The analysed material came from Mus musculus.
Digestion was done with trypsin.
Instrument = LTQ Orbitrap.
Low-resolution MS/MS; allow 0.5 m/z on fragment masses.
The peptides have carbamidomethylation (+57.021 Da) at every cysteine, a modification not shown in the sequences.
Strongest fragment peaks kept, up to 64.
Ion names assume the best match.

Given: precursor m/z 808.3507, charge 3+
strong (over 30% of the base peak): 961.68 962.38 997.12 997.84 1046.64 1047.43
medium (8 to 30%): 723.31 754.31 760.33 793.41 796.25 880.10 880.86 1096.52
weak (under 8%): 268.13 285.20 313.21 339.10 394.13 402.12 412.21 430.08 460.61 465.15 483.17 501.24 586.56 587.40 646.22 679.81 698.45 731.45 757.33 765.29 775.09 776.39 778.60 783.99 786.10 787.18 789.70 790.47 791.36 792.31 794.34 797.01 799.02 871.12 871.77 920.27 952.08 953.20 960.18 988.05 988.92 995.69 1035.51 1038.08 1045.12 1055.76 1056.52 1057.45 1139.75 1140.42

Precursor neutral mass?
The value is 2422.030 Da, the product of (m/z − 1.00728) and 3.

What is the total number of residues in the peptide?
20 residues.

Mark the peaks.
757.33 (y5), 920.27 (y6), 679.81 (y9²⁺), 723.31 (y10²⁺), 880.10 (y13²⁺), 961.68 (y14²⁺), 997.12 (y15²⁺), 1096.52 (y17²⁺), 760.33 (y18³⁺), 501.24 (b6), 793.41 (b8), 412.21 (b5-H2O), 794.34 (b8 M+1)

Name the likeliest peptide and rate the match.
GSSVVAYEGQSWHDYCFHCK[+6.0201] (99%)

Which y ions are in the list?
y5, y6, y9, y10, y13, y14, y15, y17 and y18.

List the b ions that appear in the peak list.
b6 and b8.

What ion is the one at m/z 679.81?
Assignment for m/z 679.81: y9²⁺, i.e. the last 9 residues (WHDYCFHCK), charge 2+.